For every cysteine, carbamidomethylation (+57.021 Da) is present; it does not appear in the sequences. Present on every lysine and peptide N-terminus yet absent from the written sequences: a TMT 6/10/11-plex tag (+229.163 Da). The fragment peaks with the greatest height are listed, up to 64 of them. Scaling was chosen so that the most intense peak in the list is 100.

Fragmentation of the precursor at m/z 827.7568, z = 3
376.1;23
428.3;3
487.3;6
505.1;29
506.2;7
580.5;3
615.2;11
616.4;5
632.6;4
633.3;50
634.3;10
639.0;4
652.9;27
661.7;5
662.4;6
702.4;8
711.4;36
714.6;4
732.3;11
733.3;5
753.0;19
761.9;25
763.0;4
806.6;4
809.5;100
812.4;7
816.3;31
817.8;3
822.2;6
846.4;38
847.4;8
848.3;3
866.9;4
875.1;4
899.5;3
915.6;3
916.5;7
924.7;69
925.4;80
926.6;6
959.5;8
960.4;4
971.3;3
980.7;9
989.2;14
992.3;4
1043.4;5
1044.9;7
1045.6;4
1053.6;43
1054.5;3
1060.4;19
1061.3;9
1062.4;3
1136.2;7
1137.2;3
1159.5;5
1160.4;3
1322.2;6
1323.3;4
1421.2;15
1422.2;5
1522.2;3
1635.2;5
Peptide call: TDNESSEGSWVTLNVQEK
P(correct): 0.99
PTMs: only the fixed ones; Calculated monoisotopic mass: 2480.2437 Da; Mass error: +2.0 ppm; Cleavages seen: 10 of 17; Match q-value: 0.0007; Protein: Ras GTPase-activating-like protein IQGAP2 (Iqgap2, Q3UQ44); Protein positions: 591-608; Organism: Mus musculus
Interpreted peaks: 376.1 [y1] | 505.1 [y2] | 506.2 [y2 13C] | 615.2 [y3-H2O] | 633.3 [y3] | 634.3 [y3 13C] | 652.9 [b10-H2O^2] | 661.7 [b10^2] | 702.4 [b11-H2O^2] | 711.4 [b11^2] | 732.3 [y4] | 733.3 [y4 13C] | 753.0 [b12-H2O^2] | 761.9 [b12^2] | 809.5 [b13-H2O^2 or y12^2] | 846.4 [y5] | 847.4 [y5 13C] | 925.4 [b15^2] | 959.5 [y6] | 960.4 [y6 13C] | 989.2 [b16^2] | 992.3 [b7] | 1043.4 [y7-NH3] | 1053.6 [b17^2] | 1060.4 [y7] | 1061.3 [y7 13C] | 1136.2 [b9] | 1137.2 [b9 13C] | 1159.5 [y8] | 1160.4 [y8 13C] | 1322.2 [b10] | 1323.3 [b10 13C] | 1421.2 [b11] | 1422.2 [b11 13C]

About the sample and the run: The study's record names Homo sapiens and Mus musculus. The sample: material: hippocampus; tmt channels: Ubqln2 knockout and wild type littermates mixed; method: TMT10-plex SPS-MS3, Orbitrap Fusion; fraction: 12. Proteolytic enzyme: trypsin. The experiment used CID for fragmentation. Low-resolution MS/MS; allow 0.5 m/z on fragment masses.